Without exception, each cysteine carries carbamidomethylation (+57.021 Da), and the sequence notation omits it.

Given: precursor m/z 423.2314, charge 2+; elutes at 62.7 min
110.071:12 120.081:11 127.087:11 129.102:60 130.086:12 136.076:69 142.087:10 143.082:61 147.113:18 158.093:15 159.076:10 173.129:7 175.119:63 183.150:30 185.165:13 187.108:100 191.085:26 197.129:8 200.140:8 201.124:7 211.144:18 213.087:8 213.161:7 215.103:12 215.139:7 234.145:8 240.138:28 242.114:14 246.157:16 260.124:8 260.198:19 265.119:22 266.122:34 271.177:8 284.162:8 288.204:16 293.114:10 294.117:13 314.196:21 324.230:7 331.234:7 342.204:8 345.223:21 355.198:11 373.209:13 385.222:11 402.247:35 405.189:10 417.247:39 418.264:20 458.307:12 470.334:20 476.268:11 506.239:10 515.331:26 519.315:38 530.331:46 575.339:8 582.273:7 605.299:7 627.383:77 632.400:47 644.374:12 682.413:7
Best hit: SMPLLER [very likely]
Elemental formula: C36H64N10O11S
Calculated mass: 844.4477 Da
Backbone bonds with an ion: 4 of 6
Organism: Mycobacterium tuberculosis
Residues whose order the peaks leave open: S1-M2, L5-E6
Peaks accounted for: 158.093 -> y_1-NH3 | 175.119 -> y_1 | 191.085 -> a_2 | 314.196 -> y_5²⁺ | 324.230 -> internal PLL | 417.247 -> y_3 | 530.331 -> y_4 | 627.383 -> y_5
Further peaks fit a co-eluting peptide: DVITSALK (2+, m/z 423.75): 147.113 -> y_1 | 215.103 -> b_2 | 260.198 -> y_2 | 331.234 -> y_3 | 418.264 -> y_4 | 519.315 -> y_5 | 632.400 -> y_6

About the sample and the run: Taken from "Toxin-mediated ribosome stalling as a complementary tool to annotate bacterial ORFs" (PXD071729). The specimen is from Mycobacterium tuberculosis H37Rv. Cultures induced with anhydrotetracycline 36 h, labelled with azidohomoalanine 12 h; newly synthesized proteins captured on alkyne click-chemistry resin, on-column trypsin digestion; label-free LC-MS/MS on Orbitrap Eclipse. Proteolytic enzyme: trypsin. Spectrometer: Orbitrap Eclipse.